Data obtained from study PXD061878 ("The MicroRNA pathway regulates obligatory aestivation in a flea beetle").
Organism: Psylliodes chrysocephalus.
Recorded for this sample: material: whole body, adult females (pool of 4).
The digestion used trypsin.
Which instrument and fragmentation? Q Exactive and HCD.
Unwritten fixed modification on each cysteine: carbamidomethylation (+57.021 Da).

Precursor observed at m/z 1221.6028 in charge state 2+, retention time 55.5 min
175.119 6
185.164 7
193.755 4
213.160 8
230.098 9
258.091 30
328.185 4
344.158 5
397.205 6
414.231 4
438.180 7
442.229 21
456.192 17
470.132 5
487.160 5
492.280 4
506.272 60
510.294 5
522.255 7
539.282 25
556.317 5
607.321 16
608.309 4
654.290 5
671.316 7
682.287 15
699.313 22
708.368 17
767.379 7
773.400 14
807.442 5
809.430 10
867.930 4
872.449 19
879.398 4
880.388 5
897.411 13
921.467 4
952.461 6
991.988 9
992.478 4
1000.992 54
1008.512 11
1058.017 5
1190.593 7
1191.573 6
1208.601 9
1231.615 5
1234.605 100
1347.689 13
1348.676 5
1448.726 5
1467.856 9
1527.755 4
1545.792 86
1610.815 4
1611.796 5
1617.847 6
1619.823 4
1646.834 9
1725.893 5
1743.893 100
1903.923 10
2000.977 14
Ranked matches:
1) LVDNPCPTPTLPESNVTTPSFR: 0.99
Modifications: only the fixed ones; Molecular formula: C106H168N28O36S; Mass error: +0.6 ppm; Protein match: dihydropyrimidinase (PSYICH_LOCUS6754, A0A9P0CP27); Location: 547-568; Taxon: Psylliodes chrysocephalus; Order not shown by the fragments: L1-V2, P12-E13, S14-N15, P19-F21
Labelled peaks: 1743.893 [y16], 1234.605 [y11], 1545.792 [y14], 506.272 [y4], 1000.992 [y18²⁺], 258.091 [PC internal], 539.282 [b5], 699.313 [b6], 442.229 [b4], 872.449 [y16²⁺], 708.368 [y6], 456.192 [PCPT internal], 607.321 [y5], 682.287 [b6-NH3], 773.400 [y14²⁺], 2000.977 [y18], 1347.689 [y12], 897.411 [b8], 1008.512 [y9], 1903.923 [y17], 991.988 [y18-H2O²⁺], 1646.834 [y15], 1208.601 [b11], 230.098 [PC-CO internal], 213.160 [b2], 522.255 [b5-NH3], 1190.593 [b11-H2O], 671.316 [a6], 185.164 [a2], 1191.573 [b11-NH3], 175.119 [y1], 397.205 [PTPT internal], 952.461 [y17²⁺], 1448.726 [y13], 654.290 [PCPTPT internal], 807.442 [y7], 1725.893 [y16-H2O], 487.160 [DNPC internal], 880.388 [b8-NH3], 510.294 [PTPTL internal], 1058.017 [y19²⁺], 992.478 [y18-NH3²⁺], 328.185 [b3], 879.398 [b8-H2O]